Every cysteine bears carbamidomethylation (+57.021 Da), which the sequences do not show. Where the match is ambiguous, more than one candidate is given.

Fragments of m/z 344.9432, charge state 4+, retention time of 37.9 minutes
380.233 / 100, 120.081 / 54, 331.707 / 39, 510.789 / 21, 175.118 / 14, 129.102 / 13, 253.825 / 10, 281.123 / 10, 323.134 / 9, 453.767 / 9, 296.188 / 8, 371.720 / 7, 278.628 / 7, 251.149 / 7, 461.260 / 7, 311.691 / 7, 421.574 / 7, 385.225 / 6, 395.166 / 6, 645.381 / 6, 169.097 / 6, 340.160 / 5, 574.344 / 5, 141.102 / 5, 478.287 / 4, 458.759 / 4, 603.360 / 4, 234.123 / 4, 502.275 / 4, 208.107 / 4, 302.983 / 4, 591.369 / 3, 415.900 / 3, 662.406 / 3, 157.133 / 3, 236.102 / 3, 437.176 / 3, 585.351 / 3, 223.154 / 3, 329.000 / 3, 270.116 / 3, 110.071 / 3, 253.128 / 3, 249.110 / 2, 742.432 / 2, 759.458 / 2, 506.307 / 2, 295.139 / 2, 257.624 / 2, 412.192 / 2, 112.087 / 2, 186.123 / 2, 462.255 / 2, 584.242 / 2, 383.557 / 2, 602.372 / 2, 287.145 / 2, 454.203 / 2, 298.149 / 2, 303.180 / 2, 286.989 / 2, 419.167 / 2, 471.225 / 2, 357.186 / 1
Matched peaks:
imm R-NH3: 112.09
imm F: 120.08
PA-CO internal: 141.10
PA internal: 169.10
y_1: 175.12
GK internal: 186.12
y_6^3: 253.83
y_4^2: 296.19
y_5^2: 331.71
b_4-NH3: 340.16
b_4: 357.19
y_6-NH3^2: 371.72
y_6^2: 380.23
y_9^3: 383.56
y_11^3: 421.57
y_7^2: 453.77
b_5-NH3: 454.20
y_3-NH3: 461.26
b_5: 471.23
y_3: 478.29
y_8-NH3^2: 502.28
y_8^2: 510.79
y_4-NH3: 574.34
PAIFR internal: 585.35
y_4: 591.37
y_5-NH3: 645.38
y_5: 662.41
y_6-NH3: 742.43
y_6: 759.46
Best hit: NGGKNFPAIFRR (confidence 0.99)
Mods: none | Calculated monoisotopic mass: 1375.7473 Da | Error: -2.6 ppm | Bond coverage: 9 of 11 | Taxon: Homo sapiens | Neutral mass: 1375.744 Da | Stretches of unproven order: F10-R11

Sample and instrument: The specimen is from Homo sapiens. Digestion was done with trypsin. Ions fragmented via HCD.